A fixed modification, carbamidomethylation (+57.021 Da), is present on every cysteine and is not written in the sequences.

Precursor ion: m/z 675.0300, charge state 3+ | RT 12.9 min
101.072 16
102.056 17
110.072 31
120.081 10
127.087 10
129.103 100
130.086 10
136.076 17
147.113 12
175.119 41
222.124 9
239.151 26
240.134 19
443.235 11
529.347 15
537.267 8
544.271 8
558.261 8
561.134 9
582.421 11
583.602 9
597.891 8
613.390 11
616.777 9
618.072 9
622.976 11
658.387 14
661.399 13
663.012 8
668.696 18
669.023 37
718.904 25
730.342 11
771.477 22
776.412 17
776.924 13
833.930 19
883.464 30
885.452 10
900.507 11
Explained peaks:
- y1, 175.119
- y5, 529.347
- y6, 658.387
- y7, 771.477
- y8, 900.507
- y11^2+, 661.399
- y12^2+, 718.904
- y13^2+, 776.412
- y14^2+, 833.930
- y15^2+, 883.464
- b2-18, 239.151
- b2-17, 240.134
- b2-18^2+, 120.081
- a1, 101.072
- parent-18^3+, 668.696
- parent-17^3+, 669.023
- imm(E), 102.056
- imm(H), 110.072
Proposed peptide: QKVDDDRKHEIEAAIVR at M+1
Probability: 0.90
Runners-up: none found
Mods: none; Matched intensity: 55%; Organism: Homo sapiens; Measured neutral mass: 2022.068 Da (M+1 peak); Order taken from the database: Q1-K2, R7-H9, A13-V16

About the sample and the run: The sample is from Homo sapiens. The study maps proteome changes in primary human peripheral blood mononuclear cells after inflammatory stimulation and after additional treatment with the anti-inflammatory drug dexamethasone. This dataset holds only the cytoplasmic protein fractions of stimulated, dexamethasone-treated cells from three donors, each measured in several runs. Sample conditions: material: peripheral blood mononuclear cells; treatment: inflammatory stimulation plus dexamethasone; extract: cytoplasmic proteins. Digestion enzyme: trypsin. The fragmentation method was HCD.